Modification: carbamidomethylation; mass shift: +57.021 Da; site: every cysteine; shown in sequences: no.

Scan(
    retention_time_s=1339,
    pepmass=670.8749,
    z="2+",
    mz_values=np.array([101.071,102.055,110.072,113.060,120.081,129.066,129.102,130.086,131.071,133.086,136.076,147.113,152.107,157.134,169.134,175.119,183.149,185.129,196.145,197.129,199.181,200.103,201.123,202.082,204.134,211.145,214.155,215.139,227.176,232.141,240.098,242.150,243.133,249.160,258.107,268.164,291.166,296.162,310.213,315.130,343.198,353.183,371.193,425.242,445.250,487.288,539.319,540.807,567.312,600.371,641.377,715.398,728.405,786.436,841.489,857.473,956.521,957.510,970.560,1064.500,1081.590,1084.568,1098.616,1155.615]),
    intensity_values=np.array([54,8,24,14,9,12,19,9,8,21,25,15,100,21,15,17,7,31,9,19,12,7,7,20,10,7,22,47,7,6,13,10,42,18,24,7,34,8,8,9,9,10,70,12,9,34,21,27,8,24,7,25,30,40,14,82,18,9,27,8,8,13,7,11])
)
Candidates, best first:
1. LEQIAADIK(+68.03)SGK | 99%
Formula: C59H101N15O20
Calculated monoisotopic mass: 1339.7347 Da
Bond coverage: 10 of 11
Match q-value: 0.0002
Protein match: Chaperone SurA (surA, P0ABZ8)
Residues: 307-318
Assigned peaks: immonium Q at 101.071, immonium E at 102.055, y1-H2O at 129.102, y1-NH3 at 130.086, y1 at 147.113, int(IA-CO) at 157.134, int(IA) at 185.129, y2 at 204.134, int(QI-CO) at 214.155, a2 at 215.139, int(EQ-H2O) at 240.098, int(QI) at 242.150, b2 at 243.133, int(EQ) at 258.107, y3 at 291.166, int(IK(+68.03)) at 310.213, a3 at 343.198, b3-H2O at 353.183, b3 at 371.193, int(DIK(+68.03)) at 425.242, y4 at 487.288, y10-H2O 2+ at 540.807, y5 at 600.371, y6 at 715.398, y7 at 786.436, y8 at 857.473, y9 at 970.560, y10-NH3 at 1081.590, y10 at 1098.616

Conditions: In terms of species, the sample is from Escherichia coli. The sample: material: whole-cell protein; genotype: wild type; extract: crotonyl-lysine peptide enrichment. Cleavage enzyme: trypsin. Recorded with HCD fragmentation (instrument: Q Exactive).